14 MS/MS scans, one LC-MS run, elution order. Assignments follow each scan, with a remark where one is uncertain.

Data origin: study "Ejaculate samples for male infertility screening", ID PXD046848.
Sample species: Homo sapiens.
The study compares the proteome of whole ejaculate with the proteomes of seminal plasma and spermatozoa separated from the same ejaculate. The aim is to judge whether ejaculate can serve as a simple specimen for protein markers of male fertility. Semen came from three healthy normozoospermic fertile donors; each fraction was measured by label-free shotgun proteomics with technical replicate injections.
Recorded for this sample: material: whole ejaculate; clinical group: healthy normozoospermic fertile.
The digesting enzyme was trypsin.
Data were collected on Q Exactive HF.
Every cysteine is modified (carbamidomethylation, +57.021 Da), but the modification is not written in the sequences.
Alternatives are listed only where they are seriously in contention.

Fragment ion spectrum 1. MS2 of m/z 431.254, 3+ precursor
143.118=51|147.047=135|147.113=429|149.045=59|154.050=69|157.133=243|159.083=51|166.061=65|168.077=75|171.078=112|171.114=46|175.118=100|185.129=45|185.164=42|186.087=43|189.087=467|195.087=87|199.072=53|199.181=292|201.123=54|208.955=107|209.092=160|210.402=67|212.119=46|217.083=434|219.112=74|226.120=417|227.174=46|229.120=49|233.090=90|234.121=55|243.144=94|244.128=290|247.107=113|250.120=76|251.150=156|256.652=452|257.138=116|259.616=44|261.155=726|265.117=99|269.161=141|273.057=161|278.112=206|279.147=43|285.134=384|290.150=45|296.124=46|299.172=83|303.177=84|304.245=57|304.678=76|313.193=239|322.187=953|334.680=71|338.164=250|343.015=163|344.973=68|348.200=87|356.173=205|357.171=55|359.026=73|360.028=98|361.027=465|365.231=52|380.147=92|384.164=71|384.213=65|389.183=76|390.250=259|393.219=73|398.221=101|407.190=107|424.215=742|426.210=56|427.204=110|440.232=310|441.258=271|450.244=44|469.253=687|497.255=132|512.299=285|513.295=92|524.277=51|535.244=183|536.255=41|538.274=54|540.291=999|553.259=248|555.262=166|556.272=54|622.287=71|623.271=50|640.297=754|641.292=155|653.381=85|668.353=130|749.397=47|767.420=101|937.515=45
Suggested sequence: LIQGLVLDHGAR
Probability correct: 0.90
Order not fixed by the main ion series: G4-L5, G10-A11
Fragment matches:
y1: 175.118
a2: 199.181
b2: 227.174
y3: 303.177
y6++: 334.680
y7++: 384.213
y4: 440.232
y5: 555.262
y6: 668.353
y7-H2O: 749.397
y7: 767.420
y9: 937.515
Probable second peptide in the scan: ALHFAISEYNK [z=3] - y1 147.113, b2 185.129, y2 261.155, b3 322.187, y3 424.215, b4 469.253, b5 540.291, y4 553.259, y5 640.297, b6 653.381

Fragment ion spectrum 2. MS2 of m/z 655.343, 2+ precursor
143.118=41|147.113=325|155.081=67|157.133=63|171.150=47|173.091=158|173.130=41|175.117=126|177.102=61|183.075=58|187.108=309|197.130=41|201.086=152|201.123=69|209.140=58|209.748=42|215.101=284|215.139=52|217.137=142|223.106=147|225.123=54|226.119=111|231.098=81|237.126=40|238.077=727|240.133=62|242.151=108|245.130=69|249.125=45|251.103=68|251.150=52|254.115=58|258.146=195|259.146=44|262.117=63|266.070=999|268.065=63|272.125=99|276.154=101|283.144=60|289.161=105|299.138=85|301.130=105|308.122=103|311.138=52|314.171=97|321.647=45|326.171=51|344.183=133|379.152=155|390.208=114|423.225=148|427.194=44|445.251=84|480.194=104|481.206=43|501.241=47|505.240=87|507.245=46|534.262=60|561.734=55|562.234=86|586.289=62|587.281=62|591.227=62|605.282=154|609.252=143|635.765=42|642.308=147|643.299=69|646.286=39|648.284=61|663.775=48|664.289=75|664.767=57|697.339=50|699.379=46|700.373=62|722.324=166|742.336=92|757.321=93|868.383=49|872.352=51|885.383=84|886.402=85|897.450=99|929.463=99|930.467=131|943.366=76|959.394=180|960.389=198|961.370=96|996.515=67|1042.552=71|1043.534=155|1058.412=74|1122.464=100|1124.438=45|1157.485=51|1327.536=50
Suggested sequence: DVVVSLYHYSK
Probability correct: 0.90
Order not fixed by the main ion series: D1-V2, S5-L6, H8-S10
Fragment matches:
y1: 147.113
a2: 187.108
b2: 215.101
b3: 314.171
y4: 534.262
y5: 697.339
y7: 897.450
y8: 996.515
Probable second peptide in the scan: EAALSYGFYGCHCGVGGR [z=3] - y1 175.117, b2 201.086, b3 272.125, y3 289.161, y5 445.251, y6 605.282, y7 742.336, y9 959.394

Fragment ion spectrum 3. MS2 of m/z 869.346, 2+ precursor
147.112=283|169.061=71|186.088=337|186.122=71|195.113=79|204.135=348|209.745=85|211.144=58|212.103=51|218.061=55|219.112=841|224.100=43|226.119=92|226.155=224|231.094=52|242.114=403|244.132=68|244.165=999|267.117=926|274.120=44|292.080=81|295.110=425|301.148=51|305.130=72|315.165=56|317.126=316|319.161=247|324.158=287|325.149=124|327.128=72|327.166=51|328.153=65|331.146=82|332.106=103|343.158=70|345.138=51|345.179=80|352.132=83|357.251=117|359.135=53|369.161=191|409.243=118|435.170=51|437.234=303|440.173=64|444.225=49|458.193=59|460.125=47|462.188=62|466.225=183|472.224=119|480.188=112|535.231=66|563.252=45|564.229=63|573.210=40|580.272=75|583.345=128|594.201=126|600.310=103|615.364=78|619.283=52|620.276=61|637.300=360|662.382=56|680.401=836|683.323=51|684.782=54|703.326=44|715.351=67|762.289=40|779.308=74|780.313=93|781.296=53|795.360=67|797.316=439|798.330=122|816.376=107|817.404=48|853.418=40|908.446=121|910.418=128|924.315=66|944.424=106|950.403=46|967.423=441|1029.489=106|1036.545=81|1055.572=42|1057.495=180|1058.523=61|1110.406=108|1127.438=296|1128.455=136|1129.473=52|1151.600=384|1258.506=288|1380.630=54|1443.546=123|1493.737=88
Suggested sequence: YMGQMCGLCGNFDGK
Probability correct: 0.99
Order not fixed by the main ion series: Y1-M2
Fragment matches:
y1: 147.112
y2-H2O: 186.122
y2: 204.135
a2: 267.117
b2: 295.110
y3-H2O: 301.148
int(MGQ): 317.126
y3: 319.161
b3: 352.132
b4-H2O: 462.188
y4: 466.225
b4: 480.188
y5-NH3: 563.252
y10++: 564.229
y5: 580.272
b5-NH3: 594.201
y6-H2O: 619.283
y6-NH3: 620.276
y6: 637.300
y12-H2O++: 684.782
y7-H2O: 779.308
y7-NH3: 780.313
y7: 797.316
y8: 910.418
y9-NH3: 950.403
y9: 967.423
y11: 1258.506

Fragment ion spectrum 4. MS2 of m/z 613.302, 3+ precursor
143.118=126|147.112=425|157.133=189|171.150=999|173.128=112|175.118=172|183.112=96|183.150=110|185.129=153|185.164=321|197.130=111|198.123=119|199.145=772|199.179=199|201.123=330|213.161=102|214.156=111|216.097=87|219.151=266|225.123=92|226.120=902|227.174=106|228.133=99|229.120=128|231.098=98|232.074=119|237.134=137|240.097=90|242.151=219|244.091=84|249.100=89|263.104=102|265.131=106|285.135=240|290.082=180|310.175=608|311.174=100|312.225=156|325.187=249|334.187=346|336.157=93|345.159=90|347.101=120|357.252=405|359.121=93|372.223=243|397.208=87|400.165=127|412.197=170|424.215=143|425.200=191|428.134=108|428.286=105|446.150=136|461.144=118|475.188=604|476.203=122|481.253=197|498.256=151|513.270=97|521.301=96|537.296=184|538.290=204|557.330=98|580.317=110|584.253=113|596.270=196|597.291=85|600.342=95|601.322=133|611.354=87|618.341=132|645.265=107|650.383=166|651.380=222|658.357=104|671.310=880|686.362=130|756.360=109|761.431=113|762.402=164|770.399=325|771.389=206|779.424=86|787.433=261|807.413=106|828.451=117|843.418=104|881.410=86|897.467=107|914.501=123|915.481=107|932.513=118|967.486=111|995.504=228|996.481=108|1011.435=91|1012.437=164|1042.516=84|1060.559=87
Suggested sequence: VVIACEGNPQVPVHFDG
Probability correct: 0.90
Order not fixed by the main ion series: A4-N8, P9-V11, P12-V13, H14-G17
Fragment matches:
a2: 171.150
b2: 199.145
b3: 312.225
int(PQV): 325.187
int(PVH): 334.187
y6++: 336.157
int(IAC): 345.159
int(CEG): 347.101
int(CEGN): 461.144
y4: 475.188
int(PVHF): 481.253
y9++: 498.256
y6: 671.310
b8: 843.418
y8-NH3: 881.410
y9: 995.504

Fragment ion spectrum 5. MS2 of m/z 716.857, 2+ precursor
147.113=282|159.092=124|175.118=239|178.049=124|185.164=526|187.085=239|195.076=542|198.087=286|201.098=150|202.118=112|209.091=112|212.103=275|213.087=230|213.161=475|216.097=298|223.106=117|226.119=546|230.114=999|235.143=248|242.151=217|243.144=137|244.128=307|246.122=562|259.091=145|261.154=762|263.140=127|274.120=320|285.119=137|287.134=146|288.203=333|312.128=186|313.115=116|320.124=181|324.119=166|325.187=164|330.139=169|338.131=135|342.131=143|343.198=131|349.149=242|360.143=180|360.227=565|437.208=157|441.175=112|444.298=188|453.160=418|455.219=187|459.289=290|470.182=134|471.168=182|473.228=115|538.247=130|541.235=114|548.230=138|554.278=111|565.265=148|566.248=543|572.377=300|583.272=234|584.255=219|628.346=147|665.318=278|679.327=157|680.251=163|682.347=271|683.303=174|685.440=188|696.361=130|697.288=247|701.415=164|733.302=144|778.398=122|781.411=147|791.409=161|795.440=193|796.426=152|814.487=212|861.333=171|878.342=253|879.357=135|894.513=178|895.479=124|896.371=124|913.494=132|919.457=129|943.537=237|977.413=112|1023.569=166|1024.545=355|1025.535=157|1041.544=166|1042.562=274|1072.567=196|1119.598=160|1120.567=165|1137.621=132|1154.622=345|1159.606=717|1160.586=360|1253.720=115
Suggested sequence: SWSEEELQGVLR
Probability correct: 0.90
Order not fixed by the main ion series: S1-W2, L7-Q8, G9-V10
Fragment matches:
imm(W): 159.092
y1: 175.118
a2: 246.122
b2: 274.120
y2: 288.203
y4: 444.298
y6: 685.440
y7: 814.487
y8: 943.537
y9: 1072.567
y10: 1159.606

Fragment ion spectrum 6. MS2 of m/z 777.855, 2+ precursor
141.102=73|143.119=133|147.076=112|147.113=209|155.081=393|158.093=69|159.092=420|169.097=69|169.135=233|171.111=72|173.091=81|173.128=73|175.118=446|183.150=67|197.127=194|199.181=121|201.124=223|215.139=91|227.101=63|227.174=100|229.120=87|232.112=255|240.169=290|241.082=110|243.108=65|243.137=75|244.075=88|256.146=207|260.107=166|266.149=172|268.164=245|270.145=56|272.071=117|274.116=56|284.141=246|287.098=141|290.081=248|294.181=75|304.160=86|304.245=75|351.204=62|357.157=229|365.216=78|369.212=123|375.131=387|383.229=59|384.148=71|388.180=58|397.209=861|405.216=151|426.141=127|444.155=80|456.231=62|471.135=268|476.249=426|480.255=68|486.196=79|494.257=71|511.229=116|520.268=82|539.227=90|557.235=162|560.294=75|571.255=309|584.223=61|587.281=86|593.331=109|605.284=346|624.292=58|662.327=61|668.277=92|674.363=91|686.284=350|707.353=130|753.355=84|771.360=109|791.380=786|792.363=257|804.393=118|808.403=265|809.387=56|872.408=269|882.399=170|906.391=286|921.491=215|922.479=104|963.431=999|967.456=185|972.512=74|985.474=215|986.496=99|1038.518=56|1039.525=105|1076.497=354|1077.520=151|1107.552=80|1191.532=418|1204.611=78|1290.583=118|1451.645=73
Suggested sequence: DGNPWLTFM[Oxidation]GCLK
Probability correct: 0.90
Order not fixed by the main ion series: D1-N3, M9-L12
Fragment matches:
y1: 147.113
imm(W): 159.092
b3: 287.098
b4: 384.148
y5: 624.292
y6-CH4SO: 707.353
y6: 771.360
y7-CH4SO: 808.403
y7: 872.408
y8-CH4SO: 921.491
y8-H2O: 967.456
y8: 985.474
y10-CH4SO: 1204.611
Probable second peptide in the scan: ECPGIEPVCVDLGDWEATER [z=3] - y1 175.118, b2 290.081, y2 304.160, b4 444.155, y4 476.249, b5 557.235, y5 605.284, b6 686.284, b8 882.399, y7 906.391, y9 1076.497, y10 1191.532

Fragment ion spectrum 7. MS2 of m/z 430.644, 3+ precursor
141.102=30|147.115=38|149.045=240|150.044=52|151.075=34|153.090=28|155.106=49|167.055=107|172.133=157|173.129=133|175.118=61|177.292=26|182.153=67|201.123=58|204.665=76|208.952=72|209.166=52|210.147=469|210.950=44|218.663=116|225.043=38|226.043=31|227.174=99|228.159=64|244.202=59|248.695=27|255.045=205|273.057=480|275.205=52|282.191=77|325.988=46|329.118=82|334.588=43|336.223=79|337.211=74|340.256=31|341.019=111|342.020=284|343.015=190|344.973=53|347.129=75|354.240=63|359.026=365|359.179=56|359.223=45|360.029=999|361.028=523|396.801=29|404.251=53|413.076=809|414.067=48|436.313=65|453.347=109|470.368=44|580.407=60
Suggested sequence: LLLLLLLLPLR
Probability correct: 0.75
Other possibilities: something else (prob. 0.25)
Fragment matches:
y1: 175.118
b2-H2O: 209.166
b2: 227.174
b3: 340.256
y6-NH3++: 354.240
b4: 453.347
y10-NH3++: 580.407

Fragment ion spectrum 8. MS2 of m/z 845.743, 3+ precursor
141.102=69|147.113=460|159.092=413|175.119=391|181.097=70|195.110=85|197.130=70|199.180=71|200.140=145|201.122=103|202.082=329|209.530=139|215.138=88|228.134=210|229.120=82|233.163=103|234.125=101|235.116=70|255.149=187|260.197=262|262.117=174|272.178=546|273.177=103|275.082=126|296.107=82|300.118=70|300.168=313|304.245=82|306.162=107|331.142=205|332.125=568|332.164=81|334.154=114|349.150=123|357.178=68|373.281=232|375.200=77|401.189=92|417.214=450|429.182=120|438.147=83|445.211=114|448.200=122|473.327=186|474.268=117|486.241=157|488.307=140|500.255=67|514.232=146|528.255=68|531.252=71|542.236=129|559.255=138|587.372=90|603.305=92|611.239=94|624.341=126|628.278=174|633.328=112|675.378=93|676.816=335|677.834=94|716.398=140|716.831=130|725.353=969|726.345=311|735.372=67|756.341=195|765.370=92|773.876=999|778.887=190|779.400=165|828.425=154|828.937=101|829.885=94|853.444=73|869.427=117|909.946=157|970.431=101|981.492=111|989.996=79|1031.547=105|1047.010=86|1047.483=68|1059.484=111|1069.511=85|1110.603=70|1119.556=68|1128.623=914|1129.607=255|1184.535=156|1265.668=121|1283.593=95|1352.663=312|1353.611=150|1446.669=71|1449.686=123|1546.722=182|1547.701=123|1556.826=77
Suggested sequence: WIWFNLEPPPNCQHLEALDR
Probability correct: 0.99
Order not fixed by the main ion series: W1-I2, N5-E7, P10-C12, A17-D19
Fragment matches:
imm(W): 159.092
y1: 175.119
y4-NH3++: 229.120
a2: 272.178
b2: 300.168
int(NLE): 357.178
int(FNL): 375.200
int(WFN): 448.200
y4: 474.268
b3: 486.241
y5: 603.305
b4: 633.328
y11++: 676.816
y6: 716.398
y12-NH3++: 716.831
y12++: 725.353
y13-NH3++: 765.370
y13++: 773.876
y14-NH3++: 829.885
y7: 853.444
y8: 981.492
b8-NH3: 1069.511
y11: 1352.663
y12: 1449.686
y13: 1546.722

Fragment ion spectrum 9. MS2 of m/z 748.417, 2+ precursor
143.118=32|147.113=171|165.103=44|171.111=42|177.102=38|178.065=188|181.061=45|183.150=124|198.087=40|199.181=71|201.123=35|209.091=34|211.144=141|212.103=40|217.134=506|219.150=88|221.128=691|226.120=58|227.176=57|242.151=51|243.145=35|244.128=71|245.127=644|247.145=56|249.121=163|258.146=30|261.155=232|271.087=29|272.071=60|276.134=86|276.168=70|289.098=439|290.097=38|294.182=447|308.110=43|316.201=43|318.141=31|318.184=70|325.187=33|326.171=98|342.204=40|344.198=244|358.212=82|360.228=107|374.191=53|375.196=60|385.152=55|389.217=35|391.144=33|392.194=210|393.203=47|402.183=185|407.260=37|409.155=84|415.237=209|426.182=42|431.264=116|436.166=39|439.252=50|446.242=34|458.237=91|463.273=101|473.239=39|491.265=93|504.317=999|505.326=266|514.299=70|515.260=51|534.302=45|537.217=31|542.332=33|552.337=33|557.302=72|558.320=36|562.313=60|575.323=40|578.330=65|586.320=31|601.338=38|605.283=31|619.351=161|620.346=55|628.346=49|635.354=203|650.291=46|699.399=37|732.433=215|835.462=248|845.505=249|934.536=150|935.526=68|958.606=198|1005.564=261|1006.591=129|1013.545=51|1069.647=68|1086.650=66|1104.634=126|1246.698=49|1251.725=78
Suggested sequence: FPFVAVSIGFAVNK
Probability correct: 0.99
Order not fixed by the main ion series: F1-P2, S7-I8
Fragment matches:
y1: 147.113
a2: 217.134
y2-H2O: 243.145
y2-NH3: 244.128
b2: 245.127
int(AVS): 258.146
y2: 261.155
int(GFA): 276.134
int(FVA): 318.184
int(PFV): 344.198
y3: 360.228
b3-H2O: 374.191
int(IGFA): 389.217
b3: 392.194
int(PFVA): 415.237
y4: 431.264
a4: 463.273
b4: 491.265
int(PFVAV): 514.299
b5: 562.313
y5: 578.330
int(PFVAVS): 601.338
y6: 635.354
y8: 835.462
y9: 934.536
y10: 1005.564
y11-H2O: 1086.650
y11: 1104.634
y12: 1251.725

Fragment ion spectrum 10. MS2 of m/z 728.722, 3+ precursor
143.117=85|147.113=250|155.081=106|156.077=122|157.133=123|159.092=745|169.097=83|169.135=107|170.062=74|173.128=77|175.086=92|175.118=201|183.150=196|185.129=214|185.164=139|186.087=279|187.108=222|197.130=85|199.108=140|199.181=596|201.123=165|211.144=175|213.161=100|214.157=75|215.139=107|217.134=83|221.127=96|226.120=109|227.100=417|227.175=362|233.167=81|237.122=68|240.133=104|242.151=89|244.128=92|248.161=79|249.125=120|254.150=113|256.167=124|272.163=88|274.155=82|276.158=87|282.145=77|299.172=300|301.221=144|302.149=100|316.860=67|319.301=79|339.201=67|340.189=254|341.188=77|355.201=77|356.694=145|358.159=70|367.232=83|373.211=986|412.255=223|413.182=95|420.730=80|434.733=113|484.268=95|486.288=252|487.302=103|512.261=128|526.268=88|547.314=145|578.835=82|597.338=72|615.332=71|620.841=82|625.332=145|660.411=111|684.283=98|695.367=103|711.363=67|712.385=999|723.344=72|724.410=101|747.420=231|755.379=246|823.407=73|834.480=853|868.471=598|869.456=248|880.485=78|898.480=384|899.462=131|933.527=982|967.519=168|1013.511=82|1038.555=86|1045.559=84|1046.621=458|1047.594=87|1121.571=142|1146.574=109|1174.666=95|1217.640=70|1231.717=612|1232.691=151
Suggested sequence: DKPM[Oxidation]GPLLVATFWPELPEK
Probability correct: 0.99
Order not fixed by the main ion series: D1-K2, M4-L7, T11-F12
Fragment matches:
y1: 147.113
imm(W): 159.092
y3++: 187.108
b2-H2O: 226.120
b2-NH3: 227.100
b2: 244.128
y2: 276.158
int(PEL): 340.189
b3: 341.188
y3-H2O: 355.201
y6++: 356.694
y3: 373.211
int(WPE): 413.182
b8++: 434.733
b9++: 484.268
y4: 486.288
int(WPEL): 526.268
y5: 615.332
y6-NH3: 695.367
y6: 712.385
b7: 755.379
b8: 868.471
y7: 898.480
b9: 967.519
b10: 1038.555
y9: 1146.574
y10: 1217.640

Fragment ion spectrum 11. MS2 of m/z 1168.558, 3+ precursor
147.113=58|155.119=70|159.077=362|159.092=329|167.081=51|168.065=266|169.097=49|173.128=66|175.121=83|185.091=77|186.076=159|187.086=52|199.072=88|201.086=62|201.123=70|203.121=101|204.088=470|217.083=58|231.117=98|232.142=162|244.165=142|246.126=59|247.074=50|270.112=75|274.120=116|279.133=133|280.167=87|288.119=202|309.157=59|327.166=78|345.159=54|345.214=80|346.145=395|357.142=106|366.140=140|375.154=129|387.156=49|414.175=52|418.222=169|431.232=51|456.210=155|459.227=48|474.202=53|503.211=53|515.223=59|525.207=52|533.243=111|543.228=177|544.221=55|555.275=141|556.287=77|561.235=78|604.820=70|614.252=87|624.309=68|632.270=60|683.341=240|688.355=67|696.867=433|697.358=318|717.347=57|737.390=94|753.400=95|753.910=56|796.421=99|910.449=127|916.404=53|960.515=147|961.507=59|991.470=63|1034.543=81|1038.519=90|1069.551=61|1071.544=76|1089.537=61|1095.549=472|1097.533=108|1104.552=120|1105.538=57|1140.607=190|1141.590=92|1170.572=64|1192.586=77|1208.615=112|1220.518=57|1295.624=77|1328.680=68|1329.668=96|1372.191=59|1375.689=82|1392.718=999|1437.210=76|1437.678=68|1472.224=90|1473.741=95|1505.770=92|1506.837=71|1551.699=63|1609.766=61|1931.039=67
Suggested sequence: SAESWAESCLWEHGPASLLPSIGQNLGAHWGR
Probability correct: 0.99
Order not fixed by the main ion series: S1-A2, C9-E12, G14-L18, P20-S21, G27-A28
Fragment matches:
b2: 159.077
imm(W): 159.092
int(PS-H2O): 167.081
int(PA): 169.097
int(SL-CO): 173.128
y1: 175.121
int(PS): 185.091
int(ES-H2O): 199.072
int(AE): 201.086
int(SL): 201.123
int(ES): 217.083
y2: 232.142
int(SW-CO): 246.126
b3-H2O: 270.112
int(SW): 274.120
b3: 288.119
int(SWA): 345.159
b4-H2O: 357.142
b4: 375.154
y3: 418.222
int(AESW): 474.202
b5-H2O: 543.228
y4: 555.275
b5: 561.235
y11++: 604.820
b6-H2O: 614.252
b6: 632.270
y6: 683.341
y13-NH3++: 688.355
y13++: 696.867
y14++: 753.400
y7: 796.421
y8: 910.449
y20++: 1034.543
y9: 1038.519
y10: 1095.549
y11: 1208.615
y24++: 1328.680
y25++: 1372.191
y13-NH3: 1375.689
y13: 1392.718
y27++: 1472.224
y14: 1505.770
y19: 1931.039

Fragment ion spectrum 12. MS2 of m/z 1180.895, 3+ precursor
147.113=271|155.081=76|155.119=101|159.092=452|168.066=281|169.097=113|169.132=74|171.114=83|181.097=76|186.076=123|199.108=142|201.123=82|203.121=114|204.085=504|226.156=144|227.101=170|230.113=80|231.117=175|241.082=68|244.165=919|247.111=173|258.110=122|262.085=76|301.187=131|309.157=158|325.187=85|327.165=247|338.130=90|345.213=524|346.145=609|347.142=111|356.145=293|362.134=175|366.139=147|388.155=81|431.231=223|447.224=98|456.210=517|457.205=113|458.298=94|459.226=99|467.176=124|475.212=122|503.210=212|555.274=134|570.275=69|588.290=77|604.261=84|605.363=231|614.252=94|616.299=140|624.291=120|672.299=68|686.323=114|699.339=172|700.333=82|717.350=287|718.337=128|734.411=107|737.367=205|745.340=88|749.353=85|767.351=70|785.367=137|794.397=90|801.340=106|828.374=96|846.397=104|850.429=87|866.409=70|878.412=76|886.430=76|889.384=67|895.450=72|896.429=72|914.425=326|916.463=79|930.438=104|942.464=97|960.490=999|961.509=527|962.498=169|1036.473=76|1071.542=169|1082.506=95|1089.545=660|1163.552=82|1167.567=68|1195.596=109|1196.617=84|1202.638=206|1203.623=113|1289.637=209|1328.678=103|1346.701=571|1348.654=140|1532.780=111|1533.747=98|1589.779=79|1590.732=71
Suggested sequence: VMDLPTQEPALGTTCYASGW[Oxidation]GSIEPEEFLTPK
Probability correct: 0.45
Other possibilities: VM[Oxidation]DLPTQEPALGTTCYASGWGSIEPEEFLTPK (prob. 0.35); VMDLPTQEP[Oxidation]ALGTTCYASGWGSIEPEEFLTPK (prob. 0.15)
Fragment matches for the first candidate:
y1: 147.113
imm(W): 159.092
int(PA): 169.097
int(LG): 171.114
int(PT-H2O): 181.097
int(PT): 199.108
int(SI): 201.123
a2: 203.121
y2-H2O: 226.156
int(EP): 227.101
int(TQ): 230.113
b2: 231.117
y2: 244.165
int(QE): 258.110
int(TC): 262.085
int(PTQ-H2O): 309.157
int(PTQ): 327.165
y3: 345.213
b3: 346.145
int(EPE): 356.145
a4: 431.231
int(PTQE): 456.210
y4: 458.298
b4: 459.226
int(PEEF): 503.210
y5: 605.363
int(PEEFL): 616.299
y6: 734.411
y14-H2O++: 794.397
a8: 886.430
b8-H2O: 896.429
b8: 914.425
y8: 960.490
y9-H2O: 1071.542
b10: 1082.506
y9: 1089.545
b11: 1195.596
y10: 1202.638
y11: 1289.637
y12-H2O: 1328.678
y12: 1346.701
y29-NH3++: 1589.779

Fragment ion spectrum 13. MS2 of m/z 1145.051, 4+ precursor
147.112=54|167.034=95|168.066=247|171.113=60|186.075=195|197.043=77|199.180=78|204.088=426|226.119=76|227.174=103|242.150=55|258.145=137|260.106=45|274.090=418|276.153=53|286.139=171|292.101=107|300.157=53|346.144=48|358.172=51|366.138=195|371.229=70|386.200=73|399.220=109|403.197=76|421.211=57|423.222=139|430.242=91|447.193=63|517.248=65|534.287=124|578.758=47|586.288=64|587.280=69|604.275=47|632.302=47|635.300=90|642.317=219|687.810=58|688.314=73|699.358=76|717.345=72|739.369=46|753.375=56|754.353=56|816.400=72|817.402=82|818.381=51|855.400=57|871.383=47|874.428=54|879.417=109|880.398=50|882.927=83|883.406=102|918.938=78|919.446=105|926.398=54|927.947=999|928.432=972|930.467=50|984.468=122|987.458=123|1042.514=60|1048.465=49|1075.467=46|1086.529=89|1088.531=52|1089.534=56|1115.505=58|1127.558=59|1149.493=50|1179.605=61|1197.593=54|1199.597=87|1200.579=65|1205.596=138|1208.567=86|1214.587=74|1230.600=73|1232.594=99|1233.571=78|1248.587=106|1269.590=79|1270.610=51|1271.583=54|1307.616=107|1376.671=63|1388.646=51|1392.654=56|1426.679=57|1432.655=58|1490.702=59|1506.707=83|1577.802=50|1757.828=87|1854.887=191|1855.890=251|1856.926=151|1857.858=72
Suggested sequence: LIM[Oxidation]YSAHDTTVSGLQMALDVYNGLLPPYASCHLTELYFEK
Probability correct: 0.80
Other possibilities: LIMYSAHDTTVSGLQM[Oxidation]ALDVYNGLLPPYASCHLTELYFEK (prob. 0.10)
Fragment matches for the first candidate:
y1: 147.112
a2: 199.180
b2: 227.174
y2-H2O: 258.145
y2: 276.153
int(ALD): 300.157
y3: 423.222
y4: 586.288
b13-H2O++: 687.810
b13-H2O++ iso1: 688.314
y5: 699.358
b14++: 753.375
b15++: 817.402
y14++: 879.417
b16++: 882.927
y15-H2O++: 918.938
y15-H2O++ iso1: 919.446
y15++: 927.947
y16++: 984.468
b9: 1048.465
y9: 1179.605
y20-NH3++: 1199.597
b11-H2O: 1230.600
b11: 1248.587
b13: 1392.654
y11: 1426.679
y14: 1757.828
y15: 1854.887
y15 iso1: 1855.890

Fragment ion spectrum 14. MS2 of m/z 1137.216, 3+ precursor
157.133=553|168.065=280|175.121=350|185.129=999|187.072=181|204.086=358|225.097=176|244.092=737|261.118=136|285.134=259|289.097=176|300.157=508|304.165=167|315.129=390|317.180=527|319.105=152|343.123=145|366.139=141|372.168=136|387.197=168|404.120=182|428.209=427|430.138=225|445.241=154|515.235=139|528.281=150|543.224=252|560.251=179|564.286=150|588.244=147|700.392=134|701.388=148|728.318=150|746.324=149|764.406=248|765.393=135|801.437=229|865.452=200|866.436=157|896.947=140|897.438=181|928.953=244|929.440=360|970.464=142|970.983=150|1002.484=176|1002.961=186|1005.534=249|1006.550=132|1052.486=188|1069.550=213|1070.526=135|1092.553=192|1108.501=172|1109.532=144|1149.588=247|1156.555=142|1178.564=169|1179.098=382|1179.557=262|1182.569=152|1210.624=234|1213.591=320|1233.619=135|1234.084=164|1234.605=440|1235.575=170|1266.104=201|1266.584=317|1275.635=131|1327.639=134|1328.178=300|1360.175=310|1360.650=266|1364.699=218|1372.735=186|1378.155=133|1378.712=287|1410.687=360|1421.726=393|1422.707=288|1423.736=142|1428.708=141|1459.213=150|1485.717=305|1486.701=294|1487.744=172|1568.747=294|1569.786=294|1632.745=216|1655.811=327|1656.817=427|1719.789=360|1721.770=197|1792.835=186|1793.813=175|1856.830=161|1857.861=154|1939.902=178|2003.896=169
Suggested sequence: LAEQCGGLQGFLIFRSFGGGTGSGFTSLLM[Oxidation]ER
Probability correct: 0.90
Order not fixed by the main ion series: L1-A2, E3-R15, G19-T21, G24-F25, S27-L28, L29-M30
Fragment matches:
a2: 157.133
y1: 175.121
b2: 185.129
y2: 304.165
y4: 564.286
y6: 764.406
y7: 865.452
y18-H2O++: 929.440
y9: 1069.550
y10: 1156.555
y11: 1213.591
y14-CH4SO: 1364.699
y14-H2O: 1410.687
b28++: 1423.736
y14: 1428.708
y15: 1485.717
y16: 1632.745
y17-CH4SO: 1655.811
y17-CH4SO iso1: 1656.817
y17: 1719.789
y18-H2O: 1857.861